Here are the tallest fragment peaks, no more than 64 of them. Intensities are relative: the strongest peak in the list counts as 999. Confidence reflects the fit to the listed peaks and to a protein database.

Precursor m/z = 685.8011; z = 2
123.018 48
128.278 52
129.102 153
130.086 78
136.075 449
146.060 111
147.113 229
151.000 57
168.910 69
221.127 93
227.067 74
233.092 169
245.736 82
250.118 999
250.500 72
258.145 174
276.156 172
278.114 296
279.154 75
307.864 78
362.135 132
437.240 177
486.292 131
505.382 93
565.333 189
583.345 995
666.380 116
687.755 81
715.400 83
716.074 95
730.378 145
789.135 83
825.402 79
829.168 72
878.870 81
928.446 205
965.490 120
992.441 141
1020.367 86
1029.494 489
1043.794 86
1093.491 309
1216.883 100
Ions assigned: 129.102 y1-H2O; 130.086 y1-NH3; 136.075 imm(Y); 147.113 y1; 250.118 a2; 258.145 y2-H2O; 276.156 y2; 278.114 b2; 362.135 b3-NH3; 437.240 int(PPIE); 486.292 y4; 565.333 y5-H2O; 583.345 y5; 666.380 y6-CH4SO; 730.378 y6; 928.446 y8-CH4SO; 992.441 y8; 1029.494 y9-CH4SO; 1093.491 y9
Candidates, best first:
- NYTDM(+15.99)M(+15.99)PPIEK [confident]
Modifications: oxidation on M5 and oxidation on M6 | Chemical formula: C58H91N13O21S2 | Precursor error: -1.3 ppm | Share of listed intensity explained: 73% | Backbone bonds with an ion: 7 of 10 | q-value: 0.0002 | Species: Flavobacterium johnsoniae | Order not fixed by the main ion series: N1-Y2, D4-M5, P8-I9

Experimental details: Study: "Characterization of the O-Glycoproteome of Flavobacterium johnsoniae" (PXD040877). The specimen is from Flavobacterium johnsoniae UW101. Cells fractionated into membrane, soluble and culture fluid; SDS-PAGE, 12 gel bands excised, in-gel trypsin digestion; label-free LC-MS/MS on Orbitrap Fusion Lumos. Recorded for this sample: strain: UW101; extract: SDS-PAGE gel bands, trypsin digest. Digested with trypsin. Acquisition was done on Orbitrap Fusion Lumos.